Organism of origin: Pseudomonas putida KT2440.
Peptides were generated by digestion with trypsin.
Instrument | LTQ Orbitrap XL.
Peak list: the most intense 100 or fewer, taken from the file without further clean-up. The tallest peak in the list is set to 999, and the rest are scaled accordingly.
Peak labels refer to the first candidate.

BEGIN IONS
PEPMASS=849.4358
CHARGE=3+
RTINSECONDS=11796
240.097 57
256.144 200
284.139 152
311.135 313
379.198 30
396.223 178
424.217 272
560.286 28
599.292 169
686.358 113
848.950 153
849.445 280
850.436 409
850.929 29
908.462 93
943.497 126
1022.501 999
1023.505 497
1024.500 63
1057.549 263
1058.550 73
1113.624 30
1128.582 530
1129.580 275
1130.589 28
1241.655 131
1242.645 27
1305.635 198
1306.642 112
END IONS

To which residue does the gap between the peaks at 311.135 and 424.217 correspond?
The peaks are 113.082 apart, matching leucine or isoleucine (L/I) with residue mass 113.084.

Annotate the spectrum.
240.097 (b2) | 256.144 (int PW-CO) | 284.139 (int PW) | 311.135 (b3) | 379.198 (y3) | 396.223 (a4) | 424.217 (b4) | 560.286 (b10++) | 686.358 (y6) | 908.462 (b8) | 943.497 (y9) | 1022.501 (b9) | 1023.505 (b9 13C) | 1024.500 (b9 13C2) | 1057.549 (y10) | 1058.550 (y10 13C) | 1128.582 (y11) | 1129.580 (y11 13C) | 1130.589 (y11 13C2) | 1241.655 (y12) | 1305.635 (b11) | 1306.642 (b11 13C)

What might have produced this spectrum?
[Gln->pyro-Glu]-QQAIYAHLNPWIANGSIHAVTMK
How sure: 0.99